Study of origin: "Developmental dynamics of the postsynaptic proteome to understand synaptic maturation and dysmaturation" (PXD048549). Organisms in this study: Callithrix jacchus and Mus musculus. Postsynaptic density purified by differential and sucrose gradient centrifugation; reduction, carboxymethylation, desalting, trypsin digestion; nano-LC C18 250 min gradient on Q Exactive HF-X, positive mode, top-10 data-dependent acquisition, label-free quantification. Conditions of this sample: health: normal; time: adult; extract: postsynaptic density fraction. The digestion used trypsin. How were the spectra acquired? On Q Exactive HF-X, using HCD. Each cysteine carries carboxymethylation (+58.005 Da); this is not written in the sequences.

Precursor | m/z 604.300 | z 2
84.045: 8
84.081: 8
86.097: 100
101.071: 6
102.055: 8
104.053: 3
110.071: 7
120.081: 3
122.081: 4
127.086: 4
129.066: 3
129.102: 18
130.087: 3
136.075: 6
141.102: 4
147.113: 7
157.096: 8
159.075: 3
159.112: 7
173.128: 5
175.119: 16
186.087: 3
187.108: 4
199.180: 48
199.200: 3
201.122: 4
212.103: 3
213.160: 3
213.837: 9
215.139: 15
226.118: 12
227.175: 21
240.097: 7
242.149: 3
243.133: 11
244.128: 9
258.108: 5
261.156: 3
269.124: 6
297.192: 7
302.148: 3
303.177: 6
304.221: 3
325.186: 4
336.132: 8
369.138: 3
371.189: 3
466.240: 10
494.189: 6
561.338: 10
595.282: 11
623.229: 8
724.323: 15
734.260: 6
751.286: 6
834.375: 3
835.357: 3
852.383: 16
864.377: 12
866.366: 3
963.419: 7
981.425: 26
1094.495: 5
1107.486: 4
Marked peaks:
m/z 86.097: imm(L/I)
m/z 199.180: a2
m/z 981.425: y7
m/z 227.175: b2
m/z 852.383: y6
m/z 175.119: y1
m/z 215.139: internal-LE-CO
m/z 243.133: internal-LE
m/z 102.055: imm(E)
m/z 336.132: y2
m/z 84.045: imm(E-H2O)
m/z 963.419: y7-H2O
m/z 297.192: b5-H2O²⁺
m/z 835.357: y6-NH3
m/z 104.053: imm(M)
Best candidate: LLERVNM(ox)CR - confident
Modified residues: oxidation on M7; Chemical formula: C48H86N16O16S2; Intensity explained: 51%; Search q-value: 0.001; Protein match: C-C motif chemokine (CCL28, U3BAU8); Organism: Callithrix jacchus